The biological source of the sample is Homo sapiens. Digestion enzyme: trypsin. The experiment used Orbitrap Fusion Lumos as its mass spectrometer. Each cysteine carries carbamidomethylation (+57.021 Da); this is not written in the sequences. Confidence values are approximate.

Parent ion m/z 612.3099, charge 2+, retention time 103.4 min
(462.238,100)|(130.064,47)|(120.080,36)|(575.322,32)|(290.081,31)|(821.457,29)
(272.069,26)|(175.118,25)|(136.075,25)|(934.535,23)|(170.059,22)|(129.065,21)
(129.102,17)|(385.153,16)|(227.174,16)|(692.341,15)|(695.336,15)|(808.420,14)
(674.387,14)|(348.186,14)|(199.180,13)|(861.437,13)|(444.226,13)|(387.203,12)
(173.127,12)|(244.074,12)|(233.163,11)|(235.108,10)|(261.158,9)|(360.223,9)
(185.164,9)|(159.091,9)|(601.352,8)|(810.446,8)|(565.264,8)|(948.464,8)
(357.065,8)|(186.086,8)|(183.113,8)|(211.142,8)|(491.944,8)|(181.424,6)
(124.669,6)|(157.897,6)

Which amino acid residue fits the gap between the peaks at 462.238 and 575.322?
The gap amounts to 113.084; the matching residue is leucine or isoleucine (L/I) at residue mass 113.084.

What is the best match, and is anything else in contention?
1. ECIFVIPSMK	0.99

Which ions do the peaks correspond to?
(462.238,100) [y4]|(130.064,47) [?]|(120.080,36) [immonium F]|(575.322,32) [y5]|(290.081,31) [b2]|(821.457,29) [y7]
(272.069,26) [b2-H2O]|(175.118,25) [?]|(136.075,25) [?]|(934.535,23) [y8]|(170.059,22) [?]|(129.065,21) [?]
(129.102,17) [y1-H2O]|(385.153,16) [b3-H2O]|(227.174,16) [?]|(692.341,15) [?]|(695.336,15) [?]|(808.420,14) [?]
(674.387,14) [y6]|(348.186,14) [?]|(199.180,13) [?]|(861.437,13) [?]|(444.226,13) [y4-H2O]|(387.203,12) [?]
(173.127,12) [?]|(244.074,12) [?]|(233.163,11) [IF-CO internal]|(235.108,10) [?]|(261.158,9) [IF internal]|(360.223,9) [?]
(185.164,9) [?]|(159.091,9) [?]|(601.352,8) [?]|(810.446,8) [?]|(565.264,8) [?]|(948.464,8) [?]
(357.065,8) [?]|(186.086,8) [?]|(183.113,8) [?]|(211.142,8) [IP internal]|(491.944,8) [?]|(181.424,6) [?]
(124.669,6) [?]|(157.897,6) [?]

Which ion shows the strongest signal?
You are looking at y4 at m/z 462.238, which corresponds to the last 4 residues (PSMK), charge 1+.